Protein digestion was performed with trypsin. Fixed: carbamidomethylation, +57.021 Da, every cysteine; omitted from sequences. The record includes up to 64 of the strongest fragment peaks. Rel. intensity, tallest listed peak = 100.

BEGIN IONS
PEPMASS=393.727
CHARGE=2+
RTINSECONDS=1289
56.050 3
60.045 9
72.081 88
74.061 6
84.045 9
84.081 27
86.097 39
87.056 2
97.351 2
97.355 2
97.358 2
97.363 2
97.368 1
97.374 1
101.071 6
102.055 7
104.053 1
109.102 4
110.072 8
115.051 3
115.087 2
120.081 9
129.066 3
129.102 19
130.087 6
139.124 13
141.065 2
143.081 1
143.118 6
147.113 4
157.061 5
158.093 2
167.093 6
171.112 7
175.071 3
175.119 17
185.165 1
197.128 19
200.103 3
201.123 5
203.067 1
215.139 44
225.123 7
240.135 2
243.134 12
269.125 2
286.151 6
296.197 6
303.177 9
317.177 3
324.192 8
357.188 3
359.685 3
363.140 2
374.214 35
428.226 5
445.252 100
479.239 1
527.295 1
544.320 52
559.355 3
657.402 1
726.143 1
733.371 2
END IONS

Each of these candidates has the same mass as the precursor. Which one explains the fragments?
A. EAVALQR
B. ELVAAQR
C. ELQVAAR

B

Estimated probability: 0.99
Ion assignments: {"y4": 445.252, "imm(V)": 72.081, "y5": 544.320, "a2": 215.139, "imm(L/I)": 86.097, "y3": 374.214, "y1": 175.119, "b2": 243.134, "imm(E-H2O)": 84.045, "y2": 303.177, "b3-H2O": 324.192, "a1": 102.055, "b2-H2O": 225.123, "int VA": 171.112, "imm(Q)": 101.071, "y2-NH3": 286.151, "int VA-CO": 143.118, "y4-NH3": 428.226, "y3-NH3": 357.188, "int AQ": 200.103, "y1-NH3": 158.093, "int AA-CO": 115.087, "y6": 657.402, "y5-NH3": 527.295, "int AA": 143.081}